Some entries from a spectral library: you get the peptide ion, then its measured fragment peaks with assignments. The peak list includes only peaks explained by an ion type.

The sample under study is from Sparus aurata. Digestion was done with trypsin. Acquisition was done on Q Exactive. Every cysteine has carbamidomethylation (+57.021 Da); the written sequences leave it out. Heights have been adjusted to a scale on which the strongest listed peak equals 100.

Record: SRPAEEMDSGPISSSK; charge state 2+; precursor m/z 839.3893
129.102 100 y1-H2O
130.086 20 y1-NH3
147.113 23 y1
227.113 22 b2-NH3
234.144 20 y2
244.140 21 b2
321.176 29 y3
408.208 60 y4
762.401 12 y8
830.381 13 prec-H2O++
830.885 22 prec-NH3++
916.383 27 b8
1003.417 13 b9
1060.436 40 b10
1242.576 20 a12
1243.580 21 a12 isotope
1270.561 21 b12
1271.572 25 b12 isotope
1434.624 12 y14
Est. probability: 99%

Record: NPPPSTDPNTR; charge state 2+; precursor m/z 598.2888
184.109 53 a2
212.104 19 b2
292.129 14 b3-NH3
309.155 10 b3
401.167 10 internal PSTD
444.216 26 y8++
487.263 100 y4
492.742 91 y9++
498.221 21 internal PPSTD
541.269 12 y10++
541.772 14 y10++ isotope
602.292 12 y5
703.337 14 y6
887.423 51 y8
984.475 50 y9
Est. probability: 99%

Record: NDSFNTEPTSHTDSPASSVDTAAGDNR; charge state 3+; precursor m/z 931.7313
202.081 22 a2
213.049 16 b2-NH3
230.076 54 b2
256.128 14 internal SPA
289.160 69 y2
299.097 48 b3-H2O
317.108 30 b3
354.140 10 internal HTD
461.208 28 y4
532.243 26 y5
603.283 29 y6
630.791 12 y13++
704.328 48 y7
790.299 11 b7-H2O
819.350 100 y8
918.423 35 y9
984.424 11 y20-H2O++
984.929 21 y20-NH3++
993.433 58 y20++
1005.453 26 y10
1048.954 24 y21-H2O++
1057.960 16 y21++
1092.479 48 y11
1108.491 24 y22++
1165.504 12 y23++
1239.036 15 y24++
1260.570 39 y13
1274.048 27 y25-NH3++
1282.548 20 y25++
1347.605 28 y14
1462.642 15 y15
1563.677 17 y16
Est. probability: 99%